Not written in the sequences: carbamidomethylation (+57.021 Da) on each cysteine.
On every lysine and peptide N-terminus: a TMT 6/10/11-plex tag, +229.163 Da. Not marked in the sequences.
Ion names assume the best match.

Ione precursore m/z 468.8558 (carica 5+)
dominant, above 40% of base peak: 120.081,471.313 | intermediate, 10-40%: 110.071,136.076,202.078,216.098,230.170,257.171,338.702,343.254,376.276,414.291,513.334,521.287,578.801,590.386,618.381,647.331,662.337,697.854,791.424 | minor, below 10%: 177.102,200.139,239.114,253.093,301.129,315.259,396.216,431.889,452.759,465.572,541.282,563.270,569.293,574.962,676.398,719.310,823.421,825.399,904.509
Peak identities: {"imm. H": 110.071, "imm. F": 120.081, "imm. Y": 136.076, "internal TN": 216.098, "whole tag": 230.170, "internal TH": 239.114, "internal HD": 253.093, "y2(2+)": 257.171, "internal YH": 301.129, "a1": 315.259, "y3(2+)": 338.702, "b1": 343.254, "y1": 376.276, "y4(2+)": 396.216, "b2": 414.291, "y8(3+)": 431.889, "y5(2+)": 452.759, "y9(3+)": 465.572, "b3": 471.313, "y2": 513.334, "y6(2+)": 521.287, "y11(3+)": 541.282, "y12(3+)": 574.962, "y7(2+)": 578.801, "a4": 590.386, "b4": 618.381, "y8(2+)": 647.331, "y3": 676.398, "y9(2+)": 697.854, "y4": 791.424, "y5": 904.509}
Proposed peptide: IAGFTNLTHDHLDYHK
ID confidence: secure, 99%
Mods: only the fixed ones
Molecular formula: C101[13C]8H164N26[15N]2O29
Monoisotopic mass: 2339.2428 Da
Matched intensity: 90%
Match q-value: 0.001
Neutral mass: 2339.243 Da

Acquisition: The biological source of the sample is Chryseobacterium sp. P567. The sample: strain: WX1; material: cells; time: 24 h; medium: doxycycline degradation medium. Cleaved with trypsin. The peptide ions were fragmented by HCD; the mass spectrometer was Orbitrap Exploris 480.